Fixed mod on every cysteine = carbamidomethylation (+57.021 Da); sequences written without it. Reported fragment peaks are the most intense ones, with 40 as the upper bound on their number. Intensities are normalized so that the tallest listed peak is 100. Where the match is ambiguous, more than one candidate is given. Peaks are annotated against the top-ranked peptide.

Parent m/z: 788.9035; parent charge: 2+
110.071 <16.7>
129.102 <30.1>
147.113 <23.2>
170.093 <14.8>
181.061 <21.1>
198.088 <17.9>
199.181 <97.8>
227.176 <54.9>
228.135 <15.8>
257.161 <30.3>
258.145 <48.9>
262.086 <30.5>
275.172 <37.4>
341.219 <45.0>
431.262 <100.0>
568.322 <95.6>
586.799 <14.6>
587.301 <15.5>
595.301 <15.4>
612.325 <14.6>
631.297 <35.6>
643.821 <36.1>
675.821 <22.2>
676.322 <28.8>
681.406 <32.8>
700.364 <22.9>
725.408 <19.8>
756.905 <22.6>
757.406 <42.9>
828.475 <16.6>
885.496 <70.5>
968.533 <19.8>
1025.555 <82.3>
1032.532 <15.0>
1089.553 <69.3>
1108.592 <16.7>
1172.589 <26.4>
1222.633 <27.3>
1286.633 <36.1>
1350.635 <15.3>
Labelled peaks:
110.071: immonium H
129.102: y1-H2O
147.113: y1
199.181: a2
227.176: b2
228.135: int. LN
257.161: y2-H2O
258.145: y2-NH3
262.086: int. NM[+15.9949]
275.172: y2
341.219: b3
431.262: y4
568.322: y5
643.821: y12-CH4SO(2+)
675.821: y12(2+)
676.322: y12(2+) M+1
681.406: y6
756.905: p-CH4SO(2+)
828.475: y7
885.496: y8
968.533: y9-CH4SO
1025.555: y10-CH4SO
1032.532: y9
1089.553: y10
1172.589: y11-CH4SO
1286.633: y12-CH4SO
1350.635: y12
Suggested sequence: LLNM[+15.9949]GM[+15.9949]GFLHGVQK (high, 99%)
Modified residues: oxidation on M4 and oxidation on M6
Elemental formula: C69H113N19O19S2
Calculated mass: 1575.7902 Da
Error: +1.5 ppm
Share of listed intensity explained: 80%
Backbone bonds with an ion: 11 of 13

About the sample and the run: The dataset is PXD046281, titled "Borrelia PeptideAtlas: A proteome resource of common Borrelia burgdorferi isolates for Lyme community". The sample was taken from Borreliella burgdorferi. Conditions of this sample: run type: fraction series; strain: B31-5A4; extract: total proteome, high pH reversed-phase fractionation; fraction: fraction 3.